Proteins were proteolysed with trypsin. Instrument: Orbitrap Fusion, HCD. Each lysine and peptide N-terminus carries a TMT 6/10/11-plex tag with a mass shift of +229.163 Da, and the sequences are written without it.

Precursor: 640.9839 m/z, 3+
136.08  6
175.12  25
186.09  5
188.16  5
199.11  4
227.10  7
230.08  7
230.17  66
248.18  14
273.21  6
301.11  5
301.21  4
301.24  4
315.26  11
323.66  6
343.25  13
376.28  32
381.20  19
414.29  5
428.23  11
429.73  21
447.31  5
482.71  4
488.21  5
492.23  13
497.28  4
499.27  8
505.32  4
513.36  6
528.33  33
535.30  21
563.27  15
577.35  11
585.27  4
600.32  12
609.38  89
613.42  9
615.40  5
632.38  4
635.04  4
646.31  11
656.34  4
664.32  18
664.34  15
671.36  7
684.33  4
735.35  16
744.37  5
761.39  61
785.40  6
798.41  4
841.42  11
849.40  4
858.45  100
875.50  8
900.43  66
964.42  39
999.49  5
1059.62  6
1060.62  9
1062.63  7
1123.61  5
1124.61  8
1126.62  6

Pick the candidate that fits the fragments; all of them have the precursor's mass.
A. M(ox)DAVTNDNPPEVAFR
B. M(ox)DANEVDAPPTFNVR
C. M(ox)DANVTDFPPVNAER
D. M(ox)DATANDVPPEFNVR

D - M(ox)DATANDVPPEFNVR. Totals of matched b and y ions: 3 for A, 4 for B, 3 for C and 13 for D.

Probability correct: 99%
Assignments: y1 at 175.12 | internal AN at 186.09 | internal PE-CO at 199.11 | internal PE at 227.10 | internal ND at 230.08 | cleaved tag at 230.17 | internal AND at 301.11 | y6(2+) at 381.20 | b2-CH4SO at 428.23 | y7(2+) at 429.73 | internal PEFN at 488.21 | b2 at 492.23 | b3-CH4SO at 499.27 | y4 at 535.30 | b3 at 563.27 | internal PPEFN at 585.27 | b4-CH4SO at 600.32 | b4-H2O at 646.31 | b4 at 664.32 | y5 at 664.34 | b5-CH4SO at 671.36 | internal PPEFNV at 684.33 | b5 at 735.35 | y6-NH3 at 744.37 | y6 at 761.39 | b6-CH4SO at 785.40 | y7-NH3 at 841.42 | b6 at 849.40 | y7 at 858.45 | b7-CH4SO at 900.43 | b7 at 964.42 | b8-CH4SO at 999.49